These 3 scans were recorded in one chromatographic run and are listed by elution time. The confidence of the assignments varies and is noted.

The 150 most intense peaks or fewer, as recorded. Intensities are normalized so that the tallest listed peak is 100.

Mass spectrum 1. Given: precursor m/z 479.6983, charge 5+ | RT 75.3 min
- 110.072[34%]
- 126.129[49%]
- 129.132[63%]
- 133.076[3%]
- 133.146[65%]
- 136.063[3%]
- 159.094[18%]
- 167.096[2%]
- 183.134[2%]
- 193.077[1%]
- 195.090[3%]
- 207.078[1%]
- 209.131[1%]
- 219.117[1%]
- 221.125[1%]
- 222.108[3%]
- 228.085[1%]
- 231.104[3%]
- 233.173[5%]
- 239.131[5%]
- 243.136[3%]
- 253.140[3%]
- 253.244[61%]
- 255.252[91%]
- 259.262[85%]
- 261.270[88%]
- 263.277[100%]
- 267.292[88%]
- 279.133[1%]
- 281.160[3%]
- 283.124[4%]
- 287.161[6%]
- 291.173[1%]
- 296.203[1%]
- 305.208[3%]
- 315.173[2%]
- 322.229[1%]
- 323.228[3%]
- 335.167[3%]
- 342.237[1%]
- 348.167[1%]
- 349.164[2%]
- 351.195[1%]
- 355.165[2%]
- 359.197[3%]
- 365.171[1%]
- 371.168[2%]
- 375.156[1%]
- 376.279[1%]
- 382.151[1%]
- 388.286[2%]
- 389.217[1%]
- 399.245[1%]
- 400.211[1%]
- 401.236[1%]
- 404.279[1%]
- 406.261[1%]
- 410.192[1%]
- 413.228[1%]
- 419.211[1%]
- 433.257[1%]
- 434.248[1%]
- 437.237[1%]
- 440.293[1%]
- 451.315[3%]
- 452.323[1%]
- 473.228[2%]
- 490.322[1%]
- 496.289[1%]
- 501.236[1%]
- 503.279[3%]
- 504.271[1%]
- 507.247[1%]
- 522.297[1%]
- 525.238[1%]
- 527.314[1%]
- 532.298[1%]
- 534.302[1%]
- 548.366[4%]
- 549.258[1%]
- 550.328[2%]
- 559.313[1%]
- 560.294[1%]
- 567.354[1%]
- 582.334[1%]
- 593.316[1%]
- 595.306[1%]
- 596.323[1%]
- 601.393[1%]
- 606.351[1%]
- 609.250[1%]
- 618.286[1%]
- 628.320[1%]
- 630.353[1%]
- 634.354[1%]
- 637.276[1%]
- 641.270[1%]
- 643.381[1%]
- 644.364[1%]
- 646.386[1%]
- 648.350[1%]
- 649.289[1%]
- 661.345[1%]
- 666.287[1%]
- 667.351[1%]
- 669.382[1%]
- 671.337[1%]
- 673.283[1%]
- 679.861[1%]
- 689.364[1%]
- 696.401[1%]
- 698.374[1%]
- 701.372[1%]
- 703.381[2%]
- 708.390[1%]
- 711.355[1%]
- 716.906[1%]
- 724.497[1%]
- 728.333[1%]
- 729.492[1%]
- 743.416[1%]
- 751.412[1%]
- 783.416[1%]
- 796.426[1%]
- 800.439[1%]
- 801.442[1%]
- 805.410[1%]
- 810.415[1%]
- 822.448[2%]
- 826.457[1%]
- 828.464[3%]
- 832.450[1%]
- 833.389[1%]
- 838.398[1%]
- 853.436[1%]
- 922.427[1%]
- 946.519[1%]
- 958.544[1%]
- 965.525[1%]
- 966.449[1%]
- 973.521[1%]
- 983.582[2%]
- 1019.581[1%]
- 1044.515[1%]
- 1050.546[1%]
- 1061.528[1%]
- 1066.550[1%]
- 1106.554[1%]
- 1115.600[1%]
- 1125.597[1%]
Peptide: none found

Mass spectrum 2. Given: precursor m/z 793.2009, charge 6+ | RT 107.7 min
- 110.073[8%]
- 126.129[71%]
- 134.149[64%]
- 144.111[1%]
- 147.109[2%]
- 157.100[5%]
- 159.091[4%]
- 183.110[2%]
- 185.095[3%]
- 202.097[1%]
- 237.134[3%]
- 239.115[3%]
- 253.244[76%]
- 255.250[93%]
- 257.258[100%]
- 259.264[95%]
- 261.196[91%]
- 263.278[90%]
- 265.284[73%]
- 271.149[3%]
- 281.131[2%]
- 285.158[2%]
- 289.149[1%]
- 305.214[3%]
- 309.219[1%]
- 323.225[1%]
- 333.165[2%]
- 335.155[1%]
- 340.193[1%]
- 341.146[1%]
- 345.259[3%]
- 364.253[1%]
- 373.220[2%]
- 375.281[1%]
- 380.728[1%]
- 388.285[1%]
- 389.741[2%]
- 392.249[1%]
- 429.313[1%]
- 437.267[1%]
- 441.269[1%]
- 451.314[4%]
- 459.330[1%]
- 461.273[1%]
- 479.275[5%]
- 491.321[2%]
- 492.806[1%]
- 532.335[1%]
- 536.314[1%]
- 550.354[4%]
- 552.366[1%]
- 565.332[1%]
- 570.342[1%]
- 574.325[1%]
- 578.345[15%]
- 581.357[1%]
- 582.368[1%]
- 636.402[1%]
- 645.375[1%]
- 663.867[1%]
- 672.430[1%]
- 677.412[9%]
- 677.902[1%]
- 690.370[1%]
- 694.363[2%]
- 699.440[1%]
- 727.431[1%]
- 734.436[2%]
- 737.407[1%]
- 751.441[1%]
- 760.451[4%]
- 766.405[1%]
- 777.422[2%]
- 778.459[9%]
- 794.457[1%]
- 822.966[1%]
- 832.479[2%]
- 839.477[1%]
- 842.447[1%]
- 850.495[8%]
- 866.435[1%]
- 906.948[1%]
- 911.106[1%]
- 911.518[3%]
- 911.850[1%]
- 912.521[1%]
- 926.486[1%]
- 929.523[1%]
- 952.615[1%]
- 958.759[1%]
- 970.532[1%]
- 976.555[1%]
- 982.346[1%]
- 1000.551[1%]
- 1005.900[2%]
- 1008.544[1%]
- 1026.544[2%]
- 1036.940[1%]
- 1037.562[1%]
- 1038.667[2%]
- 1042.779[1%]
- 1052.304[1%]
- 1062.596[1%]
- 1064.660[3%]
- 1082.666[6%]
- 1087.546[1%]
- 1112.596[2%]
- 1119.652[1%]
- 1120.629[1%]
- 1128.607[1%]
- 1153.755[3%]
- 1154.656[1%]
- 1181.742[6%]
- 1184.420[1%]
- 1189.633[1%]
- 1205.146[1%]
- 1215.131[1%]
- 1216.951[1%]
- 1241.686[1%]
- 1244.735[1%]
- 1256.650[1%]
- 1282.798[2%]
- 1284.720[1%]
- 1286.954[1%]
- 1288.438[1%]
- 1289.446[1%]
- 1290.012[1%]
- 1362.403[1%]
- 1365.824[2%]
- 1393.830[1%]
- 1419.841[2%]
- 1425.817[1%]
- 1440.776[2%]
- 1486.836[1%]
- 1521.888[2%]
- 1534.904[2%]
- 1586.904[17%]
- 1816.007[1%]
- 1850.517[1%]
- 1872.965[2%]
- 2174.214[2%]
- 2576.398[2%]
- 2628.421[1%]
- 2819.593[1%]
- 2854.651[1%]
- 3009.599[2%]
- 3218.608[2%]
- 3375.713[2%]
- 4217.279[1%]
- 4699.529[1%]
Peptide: not identified

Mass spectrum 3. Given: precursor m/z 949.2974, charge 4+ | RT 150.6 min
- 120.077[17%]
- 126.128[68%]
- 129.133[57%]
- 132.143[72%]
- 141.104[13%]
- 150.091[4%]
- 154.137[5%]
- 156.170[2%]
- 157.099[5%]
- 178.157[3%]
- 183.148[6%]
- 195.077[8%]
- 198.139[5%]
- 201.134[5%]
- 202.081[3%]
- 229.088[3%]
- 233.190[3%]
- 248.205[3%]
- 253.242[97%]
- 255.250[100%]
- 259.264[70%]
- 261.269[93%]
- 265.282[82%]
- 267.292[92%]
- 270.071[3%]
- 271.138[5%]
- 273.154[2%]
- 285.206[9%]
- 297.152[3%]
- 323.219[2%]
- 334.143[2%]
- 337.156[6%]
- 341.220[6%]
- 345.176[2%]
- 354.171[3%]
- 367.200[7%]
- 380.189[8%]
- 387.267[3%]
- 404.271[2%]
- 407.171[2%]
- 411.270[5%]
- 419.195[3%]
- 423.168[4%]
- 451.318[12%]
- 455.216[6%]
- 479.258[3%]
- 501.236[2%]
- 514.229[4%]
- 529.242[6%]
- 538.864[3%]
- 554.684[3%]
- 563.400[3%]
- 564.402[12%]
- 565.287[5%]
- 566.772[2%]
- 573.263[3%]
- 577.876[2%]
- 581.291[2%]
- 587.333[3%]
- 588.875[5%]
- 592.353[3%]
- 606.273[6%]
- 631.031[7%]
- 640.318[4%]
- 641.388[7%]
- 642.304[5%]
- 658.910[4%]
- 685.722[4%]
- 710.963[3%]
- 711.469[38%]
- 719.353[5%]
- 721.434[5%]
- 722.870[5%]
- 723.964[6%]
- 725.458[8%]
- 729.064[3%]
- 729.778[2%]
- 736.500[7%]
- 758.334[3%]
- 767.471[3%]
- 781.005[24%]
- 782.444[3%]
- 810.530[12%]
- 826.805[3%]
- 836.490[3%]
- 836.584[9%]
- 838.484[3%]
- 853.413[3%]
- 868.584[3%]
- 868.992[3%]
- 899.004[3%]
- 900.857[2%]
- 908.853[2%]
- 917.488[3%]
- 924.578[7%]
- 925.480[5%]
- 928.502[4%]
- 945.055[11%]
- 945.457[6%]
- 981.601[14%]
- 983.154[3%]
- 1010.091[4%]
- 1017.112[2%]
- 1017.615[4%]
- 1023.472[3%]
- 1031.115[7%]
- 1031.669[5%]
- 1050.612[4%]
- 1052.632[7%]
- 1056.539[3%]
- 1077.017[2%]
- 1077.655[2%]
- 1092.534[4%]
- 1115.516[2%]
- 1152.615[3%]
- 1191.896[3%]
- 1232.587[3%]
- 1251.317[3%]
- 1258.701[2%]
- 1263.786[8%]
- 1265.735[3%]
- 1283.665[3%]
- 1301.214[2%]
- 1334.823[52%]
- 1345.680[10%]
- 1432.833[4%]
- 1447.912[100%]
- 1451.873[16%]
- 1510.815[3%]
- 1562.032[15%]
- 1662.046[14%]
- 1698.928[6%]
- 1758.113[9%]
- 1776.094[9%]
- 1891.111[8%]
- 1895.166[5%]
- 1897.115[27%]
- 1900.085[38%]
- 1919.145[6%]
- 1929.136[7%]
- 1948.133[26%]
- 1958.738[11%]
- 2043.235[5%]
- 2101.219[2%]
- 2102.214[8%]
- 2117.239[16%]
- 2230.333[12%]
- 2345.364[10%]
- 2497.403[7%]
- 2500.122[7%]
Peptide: none found

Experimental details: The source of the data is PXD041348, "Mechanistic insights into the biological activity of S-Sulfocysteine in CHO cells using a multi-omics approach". The sample was prepared from Cricetulus griseus. Recorded for this sample: run type: fraction series; strain: CHO-K1 GS; material: cells; extract: tryptic peptides, high pH reversed-phase fraction; fraction: fraction 4. Proteolysis: trypsin. Spectra from timsTOF Pro.